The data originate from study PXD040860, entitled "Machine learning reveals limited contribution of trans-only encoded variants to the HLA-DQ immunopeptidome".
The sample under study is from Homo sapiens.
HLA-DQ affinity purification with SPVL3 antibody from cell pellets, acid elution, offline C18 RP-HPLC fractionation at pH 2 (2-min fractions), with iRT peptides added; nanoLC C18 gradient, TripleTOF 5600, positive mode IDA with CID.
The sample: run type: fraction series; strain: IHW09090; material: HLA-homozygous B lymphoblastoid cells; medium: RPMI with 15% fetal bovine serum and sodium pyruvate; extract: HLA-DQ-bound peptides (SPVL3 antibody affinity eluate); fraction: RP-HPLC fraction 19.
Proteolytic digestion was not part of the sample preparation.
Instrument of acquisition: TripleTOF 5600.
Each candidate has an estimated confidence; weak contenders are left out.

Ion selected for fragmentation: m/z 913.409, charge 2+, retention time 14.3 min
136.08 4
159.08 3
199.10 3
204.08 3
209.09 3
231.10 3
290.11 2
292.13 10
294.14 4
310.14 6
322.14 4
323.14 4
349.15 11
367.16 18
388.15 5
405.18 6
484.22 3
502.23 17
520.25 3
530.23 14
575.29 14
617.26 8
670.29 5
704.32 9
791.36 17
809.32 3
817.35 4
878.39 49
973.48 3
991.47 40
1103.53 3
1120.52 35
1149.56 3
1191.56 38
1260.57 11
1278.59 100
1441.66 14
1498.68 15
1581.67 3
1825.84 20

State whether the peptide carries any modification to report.
None.

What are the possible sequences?
  EPTGYSAELSSEGIRDD, probability 0.99

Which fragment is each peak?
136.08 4 Y immonium
159.08 3 internal TG
199.10 3 ?
204.08 3 ?
209.09 3 b2-H2O
231.10 3 ?
290.11 2 ?
292.13 10 ?
294.14 4 ?
310.14 6 b3-H2O
322.14 4 internal TGY
323.14 4 ?
349.15 11 ?
367.16 18 b4-H2O
388.15 5 y3-NH3
405.18 6 ?
484.22 3 ?
502.23 17 ?
520.25 3 ?
530.23 14 b5-H2O
575.29 14 y5
617.26 8 b6-H2O
670.29 5 ?
704.32 9 y6
791.36 17 y7
809.32 3 ?
817.35 4 b8-H2O
878.39 49 y8
973.48 3 y9-H2O
991.47 40 y9
1103.53 3 ?
1120.52 35 y10
1149.56 3 ?
1191.56 38 y11
1260.57 11 y12-H2O
1278.59 100 y12
1441.66 14 y13
1498.68 15 y14
1581.67 3 ?
1825.84 20 ?

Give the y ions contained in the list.
y5, y6, y7, y8, y9, y10, y11, y12, y13 and y14.